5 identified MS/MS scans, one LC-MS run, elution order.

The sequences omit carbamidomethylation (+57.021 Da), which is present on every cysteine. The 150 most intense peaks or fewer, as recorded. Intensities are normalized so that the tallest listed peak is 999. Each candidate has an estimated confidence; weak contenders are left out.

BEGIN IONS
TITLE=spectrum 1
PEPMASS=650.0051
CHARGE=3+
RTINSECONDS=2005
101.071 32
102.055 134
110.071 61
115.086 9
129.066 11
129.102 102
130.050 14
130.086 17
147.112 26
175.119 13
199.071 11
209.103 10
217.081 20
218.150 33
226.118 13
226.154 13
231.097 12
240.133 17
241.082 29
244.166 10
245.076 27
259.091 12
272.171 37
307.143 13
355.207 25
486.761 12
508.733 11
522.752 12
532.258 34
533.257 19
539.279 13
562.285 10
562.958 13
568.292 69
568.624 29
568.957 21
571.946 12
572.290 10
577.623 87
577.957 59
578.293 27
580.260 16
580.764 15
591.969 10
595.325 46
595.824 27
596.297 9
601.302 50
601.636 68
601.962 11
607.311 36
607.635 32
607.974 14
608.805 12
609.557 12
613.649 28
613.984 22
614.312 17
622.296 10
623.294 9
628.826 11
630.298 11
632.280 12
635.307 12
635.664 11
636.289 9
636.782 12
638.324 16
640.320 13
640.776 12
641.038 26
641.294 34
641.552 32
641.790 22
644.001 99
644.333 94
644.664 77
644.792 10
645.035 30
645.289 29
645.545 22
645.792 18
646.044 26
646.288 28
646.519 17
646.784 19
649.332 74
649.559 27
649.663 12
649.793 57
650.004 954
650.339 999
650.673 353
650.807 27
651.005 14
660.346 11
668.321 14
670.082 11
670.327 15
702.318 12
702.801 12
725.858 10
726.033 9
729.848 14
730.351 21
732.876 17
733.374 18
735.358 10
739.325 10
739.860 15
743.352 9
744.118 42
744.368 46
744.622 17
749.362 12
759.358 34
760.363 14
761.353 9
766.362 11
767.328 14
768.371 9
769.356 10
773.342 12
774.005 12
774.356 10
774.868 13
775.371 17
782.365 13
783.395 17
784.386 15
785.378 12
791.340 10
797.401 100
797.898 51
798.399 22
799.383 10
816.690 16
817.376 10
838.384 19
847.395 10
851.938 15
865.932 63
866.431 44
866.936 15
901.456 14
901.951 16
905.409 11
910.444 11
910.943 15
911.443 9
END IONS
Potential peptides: {"ATARTEEERVIAHEHAK": "99%"}
PTMs: none
Precursor error: +0.6 ppm
Peak labels: 102.055 = imm(E), 110.071 = imm(H), 129.102 = y1-H2O, 130.086 = y1-NH3, 147.112 = y1, 218.150 = y2, 226.118 = b3-H2O, 355.207 = y3, 522.752 = b9++, 572.290 = b10++, 595.325 = y10++, 595.824 = y10++ 13C, 628.826 = b11++, 644.001 = precursor-H2O+++, 644.333 = precursor-H2O+++ 13C, 644.664 = precursor-H2O+++ 13C2, 650.004 = precursor+++, 650.339 = precursor+++ 13C, 650.673 = precursor+++ 13C2, 651.005 = precursor+++ 13C3, 732.876 = b13++, 733.374 = b13++ 13C, 759.358 = b7, 760.363 = b7 13C, 797.401 = b14++, 797.898 = b14++ 13C, 798.399 = b14++ 13C2, 865.932 = b15++, 866.431 = b15++ 13C, 866.936 = b15++ 13C2, 901.456 = b16++, 901.951 = b16++ 13C

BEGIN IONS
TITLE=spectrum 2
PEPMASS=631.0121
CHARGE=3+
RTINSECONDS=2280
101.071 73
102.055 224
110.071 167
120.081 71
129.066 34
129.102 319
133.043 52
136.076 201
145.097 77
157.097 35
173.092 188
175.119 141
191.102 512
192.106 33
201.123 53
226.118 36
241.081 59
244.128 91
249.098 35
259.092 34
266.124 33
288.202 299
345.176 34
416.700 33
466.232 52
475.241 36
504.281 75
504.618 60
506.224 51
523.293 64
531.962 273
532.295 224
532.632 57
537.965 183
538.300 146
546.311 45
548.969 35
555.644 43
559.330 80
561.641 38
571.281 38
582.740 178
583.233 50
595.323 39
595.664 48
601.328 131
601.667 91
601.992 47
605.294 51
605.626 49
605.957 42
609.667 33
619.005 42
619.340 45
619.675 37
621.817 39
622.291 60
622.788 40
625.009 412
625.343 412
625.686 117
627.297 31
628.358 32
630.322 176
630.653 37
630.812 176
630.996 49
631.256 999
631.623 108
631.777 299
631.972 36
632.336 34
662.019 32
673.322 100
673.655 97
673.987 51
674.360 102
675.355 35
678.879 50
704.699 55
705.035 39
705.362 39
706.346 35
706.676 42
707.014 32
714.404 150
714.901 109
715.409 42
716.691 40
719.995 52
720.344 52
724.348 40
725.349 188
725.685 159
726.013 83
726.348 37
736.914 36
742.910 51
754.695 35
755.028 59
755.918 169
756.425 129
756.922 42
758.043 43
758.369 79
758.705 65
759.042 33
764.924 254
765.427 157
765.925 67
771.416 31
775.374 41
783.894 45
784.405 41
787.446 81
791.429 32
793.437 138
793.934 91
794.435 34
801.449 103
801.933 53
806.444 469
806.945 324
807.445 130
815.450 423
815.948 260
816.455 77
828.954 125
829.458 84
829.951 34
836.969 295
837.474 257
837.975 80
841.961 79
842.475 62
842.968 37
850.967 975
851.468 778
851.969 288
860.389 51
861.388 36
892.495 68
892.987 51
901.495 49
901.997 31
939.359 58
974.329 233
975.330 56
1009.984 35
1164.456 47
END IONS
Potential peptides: {"VEARDVKRTTVTATTATA": "99%"}
PTMs: none
Precursor error: -1.4 ppm
Peak labels: 102.055 = imm(E), 173.092 = y2-H2O, 191.102 = y2, 192.106 = y2 13C, 201.123 = a2, 244.128 = y3-H2O, 345.176 = y4-H2O, 571.281 = b5, 625.009 = precursor-H2O+++, 625.343 = precursor-H2O+++ 13C, 628.358 = b11++, 678.879 = b12++, 714.404 = b13++, 714.901 = b13++ 13C, 755.918 = b14-H2O++, 756.425 = b14-H2O++ 13C, 756.922 = b14-H2O++ 13C2, 764.924 = b14++, 765.427 = b14++ 13C, 765.925 = b14++ 13C2, 787.446 = y15-H2O++, 806.444 = b15-H2O++, 806.945 = b15-H2O++ 13C, 807.445 = b15-H2O++ 13C2, 815.450 = b15++, 815.948 = b15++ 13C, 816.455 = b15++ 13C2, 841.961 = b16-H2O++, 850.967 = b16++, 851.468 = b16++ 13C, 851.969 = b16++ 13C2, 892.495 = b17-H2O++, 901.495 = b17++, 901.997 = b17++ 13C

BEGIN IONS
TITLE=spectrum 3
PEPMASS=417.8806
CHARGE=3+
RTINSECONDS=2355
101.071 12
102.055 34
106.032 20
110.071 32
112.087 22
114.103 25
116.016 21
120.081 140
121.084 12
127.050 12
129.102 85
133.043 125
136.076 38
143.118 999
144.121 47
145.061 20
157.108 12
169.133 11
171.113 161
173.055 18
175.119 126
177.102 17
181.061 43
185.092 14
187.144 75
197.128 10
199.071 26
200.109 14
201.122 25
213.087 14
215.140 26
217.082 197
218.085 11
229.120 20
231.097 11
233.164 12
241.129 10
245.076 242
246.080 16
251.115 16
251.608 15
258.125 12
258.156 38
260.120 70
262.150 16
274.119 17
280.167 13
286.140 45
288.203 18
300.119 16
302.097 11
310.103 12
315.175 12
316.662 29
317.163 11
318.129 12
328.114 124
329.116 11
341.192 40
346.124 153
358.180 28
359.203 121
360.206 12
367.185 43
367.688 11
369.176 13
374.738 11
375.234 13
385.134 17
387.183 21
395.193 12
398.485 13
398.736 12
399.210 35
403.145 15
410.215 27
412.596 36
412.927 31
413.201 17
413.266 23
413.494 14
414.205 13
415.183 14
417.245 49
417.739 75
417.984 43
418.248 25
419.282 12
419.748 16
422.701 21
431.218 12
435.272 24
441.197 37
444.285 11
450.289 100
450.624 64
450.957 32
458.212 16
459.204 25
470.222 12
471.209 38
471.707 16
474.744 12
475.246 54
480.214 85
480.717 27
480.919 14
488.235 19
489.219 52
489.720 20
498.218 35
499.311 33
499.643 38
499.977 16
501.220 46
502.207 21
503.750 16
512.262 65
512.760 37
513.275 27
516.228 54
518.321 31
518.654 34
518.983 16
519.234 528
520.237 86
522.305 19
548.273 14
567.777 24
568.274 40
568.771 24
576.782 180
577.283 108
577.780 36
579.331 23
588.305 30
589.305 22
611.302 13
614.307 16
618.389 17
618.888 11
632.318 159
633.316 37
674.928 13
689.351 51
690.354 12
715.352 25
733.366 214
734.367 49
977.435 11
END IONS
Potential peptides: {"VERQCGSFLR": "90%"}
PTMs: only the fixed ones
Precursor error: +0.8 ppm
Peak labels: 101.071 = imm(Q), 102.055 = imm(E), 112.087 = imm(R-NH3), 120.081 = imm(F), 121.084 = imm(F) 13C, 133.043 = imm(C(cam)), 157.108 = y1-H2O, 175.119 = y1, 201.122 = a2, 229.120 = b2, 288.203 = y2, 435.272 = y3, 503.750 = y8-NH3++, 512.262 = y8++, 512.760 = y8++ 13C, 513.275 = b4, 522.305 = y4, 567.777 = y9-H2O++, 568.274 = y9-NH3++, 568.771 = y9-NH3++ 13C, 576.782 = y9++, 577.283 = y9++ 13C, 577.780 = y9++ 13C2, 579.331 = y5

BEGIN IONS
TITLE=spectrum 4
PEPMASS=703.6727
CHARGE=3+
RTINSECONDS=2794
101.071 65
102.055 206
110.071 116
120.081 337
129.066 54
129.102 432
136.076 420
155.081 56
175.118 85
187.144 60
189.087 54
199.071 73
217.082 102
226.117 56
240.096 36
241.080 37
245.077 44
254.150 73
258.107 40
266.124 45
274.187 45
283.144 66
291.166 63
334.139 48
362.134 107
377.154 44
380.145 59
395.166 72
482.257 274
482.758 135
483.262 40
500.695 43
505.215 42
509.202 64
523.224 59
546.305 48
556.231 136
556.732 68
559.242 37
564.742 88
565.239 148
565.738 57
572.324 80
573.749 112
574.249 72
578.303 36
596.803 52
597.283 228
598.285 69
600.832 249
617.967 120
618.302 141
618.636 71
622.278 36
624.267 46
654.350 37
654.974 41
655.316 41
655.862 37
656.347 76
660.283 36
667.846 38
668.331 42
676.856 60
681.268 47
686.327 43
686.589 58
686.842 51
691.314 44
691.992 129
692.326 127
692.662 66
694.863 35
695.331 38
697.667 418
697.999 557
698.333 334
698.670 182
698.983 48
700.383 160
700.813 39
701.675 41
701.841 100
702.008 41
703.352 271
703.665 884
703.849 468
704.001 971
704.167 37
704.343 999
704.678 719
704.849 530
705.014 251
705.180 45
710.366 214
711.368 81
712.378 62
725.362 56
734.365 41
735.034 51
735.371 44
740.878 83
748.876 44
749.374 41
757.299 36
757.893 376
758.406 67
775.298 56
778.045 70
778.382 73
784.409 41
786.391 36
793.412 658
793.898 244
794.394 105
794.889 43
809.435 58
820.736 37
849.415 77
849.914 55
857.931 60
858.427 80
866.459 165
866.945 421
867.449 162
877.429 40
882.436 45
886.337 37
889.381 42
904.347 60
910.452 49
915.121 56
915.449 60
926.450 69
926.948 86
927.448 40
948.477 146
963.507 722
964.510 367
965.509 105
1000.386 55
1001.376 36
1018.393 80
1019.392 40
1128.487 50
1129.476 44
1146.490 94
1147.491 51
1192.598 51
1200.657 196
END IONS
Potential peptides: {"EQHQHDENKPGVIGSMFR": "90%"}
PTMs: none
Precursor error: +5.0 ppm
Peak labels: 101.071 = imm(Q), 102.055 = a1, 110.071 = imm(H), 120.081 = imm(F), 155.081 = internal-PG, 175.118 = y1, 217.082 = internal-DE-CO, 240.096 = b2-H2O, 241.080 = b2-NH3, 245.077 = internal-DE, 254.150 = internal-PGV, 258.107 = b2, 266.124 = internal-QH, 377.154 = b3-H2O, 395.166 = b3, 482.257 = y9++, 482.758 = y9++ 13C, 483.262 = y9++ 13C2, 500.695 = b8-H2O++, 505.215 = b4-H2O, 523.224 = b4, 546.305 = y10++, 564.742 = b9-H2O++, 565.239 = b9-NH3++, 565.738 = b9-NH3++ 13C, 573.749 = b9++, 574.249 = b9++ 13C, 597.283 = y5, 598.285 = y5 13C, 617.967 = y16+++, 618.302 = y16+++ 13C, 618.636 = y16+++ 13C2, 622.278 = b10++, 660.283 = b5, 667.846 = y12++, 691.314 = b12-H2O++, 697.667 = precursor-H2O+++, 697.999 = precursor-H2O+++ 13C, 698.333 = precursor-H2O+++ 13C2, 698.670 = precursor-H2O+++ 13C3, 703.665 = precursor+++, 704.001 = precursor+++ 13C, 710.366 = y6, 711.368 = y6 13C, 712.378 = y6 13C2, 725.362 = y13++, 757.299 = b6-H2O, 793.898 = y14++, 794.394 = y14++ 13C, 794.889 = y14++ 13C2, 809.435 = y7, 866.459 = y8, 886.337 = b7-H2O, 904.347 = b7, 926.450 = y16++, 926.948 = y16++ 13C, 927.448 = y16++ 13C2, 963.507 = y9, 964.510 = y9 13C, 965.509 = y9 13C2, 1000.386 = b8-H2O, 1001.376 = b8-NH3, 1018.393 = b8, 1019.392 = b8 13C, 1128.487 = b9-H2O, 1129.476 = b9-NH3, 1146.490 = b9, 1147.491 = b9 13C

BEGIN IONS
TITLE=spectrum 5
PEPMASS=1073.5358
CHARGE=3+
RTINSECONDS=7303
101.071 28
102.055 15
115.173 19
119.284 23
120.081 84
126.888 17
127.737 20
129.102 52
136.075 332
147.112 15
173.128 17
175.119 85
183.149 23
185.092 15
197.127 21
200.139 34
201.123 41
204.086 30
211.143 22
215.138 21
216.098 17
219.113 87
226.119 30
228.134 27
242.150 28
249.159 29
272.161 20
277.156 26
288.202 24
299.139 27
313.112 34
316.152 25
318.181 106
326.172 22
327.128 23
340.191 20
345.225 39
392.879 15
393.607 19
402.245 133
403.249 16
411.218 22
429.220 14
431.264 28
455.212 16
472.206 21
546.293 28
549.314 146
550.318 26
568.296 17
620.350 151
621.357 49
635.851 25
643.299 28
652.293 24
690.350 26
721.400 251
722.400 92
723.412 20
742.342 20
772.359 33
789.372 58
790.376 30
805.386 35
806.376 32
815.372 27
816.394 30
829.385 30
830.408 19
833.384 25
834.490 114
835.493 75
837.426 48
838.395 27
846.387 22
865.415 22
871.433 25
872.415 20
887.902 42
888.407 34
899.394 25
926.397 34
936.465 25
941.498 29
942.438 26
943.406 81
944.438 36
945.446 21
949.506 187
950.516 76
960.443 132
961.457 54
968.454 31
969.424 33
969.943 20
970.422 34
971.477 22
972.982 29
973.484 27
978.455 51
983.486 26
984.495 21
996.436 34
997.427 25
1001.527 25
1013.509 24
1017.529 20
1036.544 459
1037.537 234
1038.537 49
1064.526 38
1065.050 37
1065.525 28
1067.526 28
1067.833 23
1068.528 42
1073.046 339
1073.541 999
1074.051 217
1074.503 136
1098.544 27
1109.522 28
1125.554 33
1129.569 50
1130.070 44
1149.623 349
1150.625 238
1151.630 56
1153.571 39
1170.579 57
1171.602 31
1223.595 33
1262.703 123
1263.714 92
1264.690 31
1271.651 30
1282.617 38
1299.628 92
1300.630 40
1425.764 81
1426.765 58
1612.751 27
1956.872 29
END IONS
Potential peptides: {"DFVLDNEGNPLSNGGTYYILSDITAFGGIR": "90%"}
PTMs: none
Precursor error: +8.9 ppm
Peak labels: 102.055 = imm(E), 120.081 = imm(F), 136.075 = imm(Y), 173.128 = internal-LS-CO, 175.119 = y1, 183.149 = internal-PL-CO, 197.127 = internal-IT-H2O, 201.123 = internal-LS, 211.143 = internal-PL, 215.138 = internal-IT, 216.098 = internal-GGT, 219.113 = internal-AF, 228.134 = internal-GGI, 249.159 = internal-YI-CO, 277.156 = internal-YI, 288.202 = y2, 316.152 = internal-LSD, 345.225 = y3, 402.245 = y4, 403.249 = y4 13C, 472.206 = internal-LDNE, 549.314 = y5, 550.318 = y5 13C, 620.350 = y6, 621.357 = y6 13C, 721.400 = y7, 722.400 = y7 13C, 815.372 = b7-H2O, 834.490 = y8, 835.493 = y8 13C, 949.506 = y9, 950.516 = y9 13C, 1036.544 = y10, 1067.526 = precursor-H2O+++, 1067.833 = precursor-NH3+++, 1149.623 = y11, 1150.625 = y11 13C, 1151.630 = y11 13C2, 1262.703 = y12, 1263.714 = y12 13C, 1425.764 = y13, 1426.765 = y13 13C, 1612.751 = b16-H2O, 1956.872 = b18

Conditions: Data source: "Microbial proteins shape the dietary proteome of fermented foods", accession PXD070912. Sample details: material: tempeh; extract: SDS lysate, S-Trap tryptic peptides. Digest: trypsin. The instrument in this experiment was Orbitrap Exploris 480; ions were fragmented by HCD.